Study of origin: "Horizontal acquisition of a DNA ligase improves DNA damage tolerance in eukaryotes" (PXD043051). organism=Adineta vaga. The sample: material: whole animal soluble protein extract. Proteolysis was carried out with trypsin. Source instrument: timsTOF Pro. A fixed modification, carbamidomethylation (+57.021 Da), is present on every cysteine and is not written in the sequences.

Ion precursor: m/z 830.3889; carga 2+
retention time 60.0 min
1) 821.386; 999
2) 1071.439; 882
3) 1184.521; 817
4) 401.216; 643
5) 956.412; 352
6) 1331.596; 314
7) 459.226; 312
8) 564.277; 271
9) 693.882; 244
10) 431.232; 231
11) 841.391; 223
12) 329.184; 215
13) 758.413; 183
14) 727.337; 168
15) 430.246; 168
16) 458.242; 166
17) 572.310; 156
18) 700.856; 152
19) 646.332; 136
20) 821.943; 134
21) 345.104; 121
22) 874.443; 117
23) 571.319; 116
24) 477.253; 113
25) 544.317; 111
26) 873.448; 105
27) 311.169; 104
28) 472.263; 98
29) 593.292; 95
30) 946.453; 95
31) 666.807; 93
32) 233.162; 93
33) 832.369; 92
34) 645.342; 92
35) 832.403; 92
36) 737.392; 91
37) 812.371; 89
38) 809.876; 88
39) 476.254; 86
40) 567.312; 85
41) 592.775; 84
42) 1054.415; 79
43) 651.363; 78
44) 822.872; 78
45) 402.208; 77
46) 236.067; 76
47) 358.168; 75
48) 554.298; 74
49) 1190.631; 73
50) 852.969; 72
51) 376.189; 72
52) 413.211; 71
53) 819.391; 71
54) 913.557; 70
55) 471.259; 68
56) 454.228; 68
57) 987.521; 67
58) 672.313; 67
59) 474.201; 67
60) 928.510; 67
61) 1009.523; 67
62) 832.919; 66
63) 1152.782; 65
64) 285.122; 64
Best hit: QSLFIDDNYYPER
Conf.: firm
Mods: none; Chemical formula: C75H106N18O25; Share of listed intensity explained: 60%; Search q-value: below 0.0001; Stretches of unproven order: Q1-L3, P11-R13
Ion assignments: [(311.17, "b3-H2O"), (329.18, "b3"), (345.10, "int(DDN)"), (376.19, "int(FID)"), (401.22, "y3"), (458.24, "b4-H2O"), (459.23, "b4-NH3"), (476.25, "b4"), (564.28, "y4"), (571.32, "b5-H2O"), (572.31, "b5-NH3"), (592.78, "y9++"), (727.34, "y5"), (819.39, "b7"), (821.39, "precursor-H2O++"), (841.39, "y6"), (956.41, "y7"), (1054.42, "y8-NH3"), (1071.44, "y8"), (1184.52, "y9"), (1331.60, "y10")]